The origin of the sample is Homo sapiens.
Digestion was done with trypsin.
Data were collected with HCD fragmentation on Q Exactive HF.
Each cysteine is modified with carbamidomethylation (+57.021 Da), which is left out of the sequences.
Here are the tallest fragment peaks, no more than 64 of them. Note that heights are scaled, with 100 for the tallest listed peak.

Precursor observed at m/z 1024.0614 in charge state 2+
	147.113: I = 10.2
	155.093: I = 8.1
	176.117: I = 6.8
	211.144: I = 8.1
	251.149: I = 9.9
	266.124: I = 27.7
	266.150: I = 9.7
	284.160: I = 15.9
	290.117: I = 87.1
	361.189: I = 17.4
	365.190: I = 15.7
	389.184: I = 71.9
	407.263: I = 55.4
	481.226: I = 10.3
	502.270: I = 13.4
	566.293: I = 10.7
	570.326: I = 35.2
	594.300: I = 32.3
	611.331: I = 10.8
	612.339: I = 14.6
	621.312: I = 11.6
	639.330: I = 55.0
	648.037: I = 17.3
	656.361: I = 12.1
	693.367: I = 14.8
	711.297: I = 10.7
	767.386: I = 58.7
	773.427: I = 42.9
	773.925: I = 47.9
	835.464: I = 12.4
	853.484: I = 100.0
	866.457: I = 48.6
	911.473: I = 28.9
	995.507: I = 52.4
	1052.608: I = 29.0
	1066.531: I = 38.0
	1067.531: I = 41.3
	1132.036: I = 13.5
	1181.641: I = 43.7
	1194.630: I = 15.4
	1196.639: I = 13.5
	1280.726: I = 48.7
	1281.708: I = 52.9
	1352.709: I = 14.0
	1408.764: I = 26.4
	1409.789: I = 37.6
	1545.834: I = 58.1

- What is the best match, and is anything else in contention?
  TGMVIHQVEAKPSVYFIK
Match confidence: high

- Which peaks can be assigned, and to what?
  853.48	y7
290.12	b3
389.18	b4
767.39	b7
1545.83	y13
407.26	y3
639.33	b6
995.51	b9
1280.73	y11
866.46	b8
773.93	y13++ M+1
1181.64	y10
773.43	y13++
1067.53	b10 M+1
1066.53	b10
570.33	y4
1052.61	y9
266.12	HQ internal
1408.76	y12
361.19	a4
284.16	PSV internal
365.19	HQV internal
1194.63	b11
502.27	b5
835.46	y7-H2O
621.31	b6-H2O
611.33	a6
147.11	y1
251.15	IH internal
266.15	PSV-H2O internal